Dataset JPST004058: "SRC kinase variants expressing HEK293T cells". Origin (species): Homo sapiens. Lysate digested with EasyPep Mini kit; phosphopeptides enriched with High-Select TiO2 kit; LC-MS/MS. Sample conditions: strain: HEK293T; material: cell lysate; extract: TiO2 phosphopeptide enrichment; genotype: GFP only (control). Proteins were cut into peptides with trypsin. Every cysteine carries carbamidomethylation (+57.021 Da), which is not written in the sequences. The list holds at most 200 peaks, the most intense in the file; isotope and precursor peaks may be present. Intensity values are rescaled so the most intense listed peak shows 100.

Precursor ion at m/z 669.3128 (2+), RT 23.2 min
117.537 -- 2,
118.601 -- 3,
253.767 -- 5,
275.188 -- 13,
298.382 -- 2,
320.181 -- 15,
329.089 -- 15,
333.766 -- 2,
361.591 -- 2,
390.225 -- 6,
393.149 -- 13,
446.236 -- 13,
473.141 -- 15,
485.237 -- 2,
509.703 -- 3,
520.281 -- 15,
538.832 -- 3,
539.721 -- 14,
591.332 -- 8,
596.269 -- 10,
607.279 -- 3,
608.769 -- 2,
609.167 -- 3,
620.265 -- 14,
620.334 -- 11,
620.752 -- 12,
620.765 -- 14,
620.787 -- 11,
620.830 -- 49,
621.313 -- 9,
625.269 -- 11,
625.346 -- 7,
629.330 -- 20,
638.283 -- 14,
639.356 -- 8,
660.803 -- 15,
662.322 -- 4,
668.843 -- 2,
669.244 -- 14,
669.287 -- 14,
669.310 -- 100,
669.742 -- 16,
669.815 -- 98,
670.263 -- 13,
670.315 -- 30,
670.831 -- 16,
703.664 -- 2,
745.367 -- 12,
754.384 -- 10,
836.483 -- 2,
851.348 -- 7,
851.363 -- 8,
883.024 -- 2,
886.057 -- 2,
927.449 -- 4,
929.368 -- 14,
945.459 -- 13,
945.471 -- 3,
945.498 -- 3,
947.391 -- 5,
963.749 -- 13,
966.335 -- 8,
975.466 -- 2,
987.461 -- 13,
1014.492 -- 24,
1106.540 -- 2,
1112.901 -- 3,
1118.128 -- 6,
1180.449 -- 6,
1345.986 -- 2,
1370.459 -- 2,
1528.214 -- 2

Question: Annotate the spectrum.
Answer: y4 520.281, y8 945.471, b3 +KPS(ph) 393.149, b8 947.391, b9^2+ +M 539.721, b10^2+ +L 596.269, y8-H2O 927.449, y9-H3PO4 1014.492, b6-H3PO4 591.332, b8-H2O 929.368, parent-H3PO4^2+ 620.334, parent-NH3^2+ 660.803, parent^2+ 669.310, parent^2+ 13C 669.815, parent^2+ 13C2 670.315

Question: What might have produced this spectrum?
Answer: KPS(ph)PQAEEMLK
Estimated probability: 98%

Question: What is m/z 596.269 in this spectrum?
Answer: You are looking at b10^2+ at m/z 596.269, which corresponds to the first 10 residues (KPSPQAEEML), charge 2+.

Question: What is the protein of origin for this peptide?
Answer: MAD2L1-binding protein (MAD2L1BP, Q15013), residues 100 to 110.